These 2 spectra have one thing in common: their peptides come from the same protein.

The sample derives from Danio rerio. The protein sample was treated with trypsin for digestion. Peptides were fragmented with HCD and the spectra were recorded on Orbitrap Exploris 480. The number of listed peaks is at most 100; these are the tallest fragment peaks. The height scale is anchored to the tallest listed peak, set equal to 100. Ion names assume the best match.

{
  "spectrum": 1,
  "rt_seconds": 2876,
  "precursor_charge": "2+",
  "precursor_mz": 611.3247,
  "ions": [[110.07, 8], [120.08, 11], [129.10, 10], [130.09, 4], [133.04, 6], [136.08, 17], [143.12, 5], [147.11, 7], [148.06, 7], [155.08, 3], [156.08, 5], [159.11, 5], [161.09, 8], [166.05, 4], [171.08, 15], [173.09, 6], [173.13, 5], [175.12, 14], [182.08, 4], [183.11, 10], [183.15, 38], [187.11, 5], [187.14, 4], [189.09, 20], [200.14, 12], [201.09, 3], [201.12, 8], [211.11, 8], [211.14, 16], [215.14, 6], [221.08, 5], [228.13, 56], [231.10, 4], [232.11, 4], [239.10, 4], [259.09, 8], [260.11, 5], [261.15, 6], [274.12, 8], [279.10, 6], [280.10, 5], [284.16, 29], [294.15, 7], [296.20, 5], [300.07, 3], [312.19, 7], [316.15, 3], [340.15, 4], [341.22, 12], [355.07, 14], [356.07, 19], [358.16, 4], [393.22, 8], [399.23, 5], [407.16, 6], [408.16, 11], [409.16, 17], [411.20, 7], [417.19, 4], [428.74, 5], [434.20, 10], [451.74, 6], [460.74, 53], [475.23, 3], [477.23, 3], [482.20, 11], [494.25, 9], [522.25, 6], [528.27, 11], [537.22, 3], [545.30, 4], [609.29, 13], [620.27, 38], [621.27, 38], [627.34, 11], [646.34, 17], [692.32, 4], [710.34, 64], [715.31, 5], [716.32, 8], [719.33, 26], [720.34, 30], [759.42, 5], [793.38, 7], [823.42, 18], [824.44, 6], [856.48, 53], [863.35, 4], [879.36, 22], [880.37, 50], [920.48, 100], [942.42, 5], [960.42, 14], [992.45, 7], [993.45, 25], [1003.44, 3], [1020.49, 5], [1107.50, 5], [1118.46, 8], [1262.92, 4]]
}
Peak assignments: 147.11 is y1 +K; 294.15 is y2 +M(ox); 393.22 is y3 +V; 609.29 is y5 +SE; 710.34 is y6 +T; 823.42 is y7 +I; 920.48 is y8 +P; 460.74 is y8(2+); 189.09 is b2 +ST; 399.23 is b4 +IP; 129.10 is y1-H2O; 130.09 is y1-NH3; 545.30 is y5-CH4SO; 646.34 is y6-CH4SO; 692.32 is y6-H2O; 759.42 is y7-CH4SO; 856.48 is y8-CH4SO; 428.74 is y8-CH4SO(2+); 451.74 is y8-H2O(2+); 171.08 is b2-H2O; 284.16 is b3-H2O; 161.09 is a2; 312.19 is internal TIP; 316.15 is internal SEV; 528.27 is internal PITSE; 627.34 is internal PITSEV
Proposed sequence: STIPITSEVM(ox)K
ID confidence: 99%

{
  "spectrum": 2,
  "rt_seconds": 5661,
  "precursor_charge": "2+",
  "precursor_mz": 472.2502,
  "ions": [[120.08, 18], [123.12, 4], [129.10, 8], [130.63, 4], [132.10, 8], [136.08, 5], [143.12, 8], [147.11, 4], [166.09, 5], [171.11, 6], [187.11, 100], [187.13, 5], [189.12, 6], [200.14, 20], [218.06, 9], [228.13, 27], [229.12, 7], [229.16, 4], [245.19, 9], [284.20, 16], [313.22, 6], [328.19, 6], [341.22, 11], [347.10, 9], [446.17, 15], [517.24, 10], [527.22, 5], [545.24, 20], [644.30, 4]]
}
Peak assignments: 187.11 is y2 +PA; 218.06 is b2 +GC(cam); 347.10 is b3 +E; 446.17 is b4 +V; 545.24 is b5 +V; 644.30 is b6 +V; 527.22 is b5-H2O; 517.24 is a5; 229.12 is internal EV
Proposed sequence: GC(cam)EVVVIPA
ID confidence: 99%

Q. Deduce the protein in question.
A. Malate dehydrogenase (mdh2, Q7T334).

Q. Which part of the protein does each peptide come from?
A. GCEVVVIPA (91-99), STIPITSEVMK (145-155).

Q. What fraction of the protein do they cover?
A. That is 20 of 337 residues, so 6%.